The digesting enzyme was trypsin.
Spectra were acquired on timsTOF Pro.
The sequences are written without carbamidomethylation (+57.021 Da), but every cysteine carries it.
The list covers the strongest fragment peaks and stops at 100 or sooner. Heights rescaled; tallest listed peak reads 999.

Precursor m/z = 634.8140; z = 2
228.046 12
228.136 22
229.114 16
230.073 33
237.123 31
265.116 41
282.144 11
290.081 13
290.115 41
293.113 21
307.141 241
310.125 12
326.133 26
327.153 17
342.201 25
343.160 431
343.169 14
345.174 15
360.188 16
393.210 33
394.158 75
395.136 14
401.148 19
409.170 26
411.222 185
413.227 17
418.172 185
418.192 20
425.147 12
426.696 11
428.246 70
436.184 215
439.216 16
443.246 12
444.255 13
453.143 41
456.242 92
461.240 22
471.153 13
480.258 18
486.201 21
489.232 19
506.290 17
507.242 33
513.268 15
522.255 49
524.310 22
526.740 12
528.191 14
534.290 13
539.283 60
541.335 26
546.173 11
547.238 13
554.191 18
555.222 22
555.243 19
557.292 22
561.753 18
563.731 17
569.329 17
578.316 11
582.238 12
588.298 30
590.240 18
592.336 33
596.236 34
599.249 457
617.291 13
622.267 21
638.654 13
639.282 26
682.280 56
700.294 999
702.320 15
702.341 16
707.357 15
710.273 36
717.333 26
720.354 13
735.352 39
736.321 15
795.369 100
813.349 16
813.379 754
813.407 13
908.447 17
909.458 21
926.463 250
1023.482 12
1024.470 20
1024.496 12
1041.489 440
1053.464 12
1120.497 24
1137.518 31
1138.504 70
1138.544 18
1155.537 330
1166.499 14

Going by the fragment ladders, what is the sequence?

The precursor ion at m/z 634.8140 carries charge 2+, so its neutral mass is 1267.613 Da.

Start at 19.018 (water plus a proton) and follow the y series from the C-terminus:
y2 307.141: +288.123 = maybe C(+57.02) + K; order not shown
y3 436.184: +129.043 = E
y4 599.249: +163.065 = Y
y5 700.294: +101.045 = T
y6 813.379: +113.085 = L/I
y7 926.463: +113.084 = L/I
y8 1041.489: +115.026 = D
y9 1155.537: +114.048 = N
Final y -> MH+: 113.08 = L/I

The b-ion series, read from the N-terminus, with a start of 1.007 (one proton):
b2 228.136: +227.129 = maybe A + R, or L/I + N, or Q + V; order not shown
b3 343.160: +115.024 = D
b4 456.242: +113.082 = L/I
b5 569.329: +113.087 = L/I

Combined: LNDLLTYE[gap 288.123]. These steps give only the mass of each gap. Each L may be isoleucine.

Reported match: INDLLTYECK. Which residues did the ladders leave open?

C(cam)K accounts for the 288.123 gap (calc. 288.126).
Its calculated mass is 1267.612 Da, and the precursor gives 1267.613.

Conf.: high, 99%
Labelled peaks:
- 307.141: y2+
- 436.184: y3+
- 599.249: y4+
- 700.294: y5+
- 813.379: y6+
- 926.463: y7+
- 1041.489: y8+
- 1155.537: y9+
- 228.136: b2+
- 343.160: b3+
- 456.242: b4+
- 569.329: b5+
- 290.115: y2-NH3+
- 418.172: y3-H2O+
- 682.280: y5-H2O+
- 795.369: y6-H2O+
- 908.447: y7-H2O+
- 1023.482: y8-H2O+
- 1024.470: y8-NH3+
- 1137.518: y9-H2O+
- 1138.504: y9-NH3+
- 326.133: b3-NH3+
- 439.216: b4-NH3+
- 428.246: a4+
- 541.335: a5+
- 237.123: internal-TY-CO
- 265.116: internal-TY
- 290.081: internal-EC
- 293.113: internal-YE
- 342.201: internal-DLL
- 394.158: internal-TYE
- 443.246: internal-DLLT
- 453.143: internal-YEC
- 507.242: internal-LTYE
- 554.191: internal-TYEC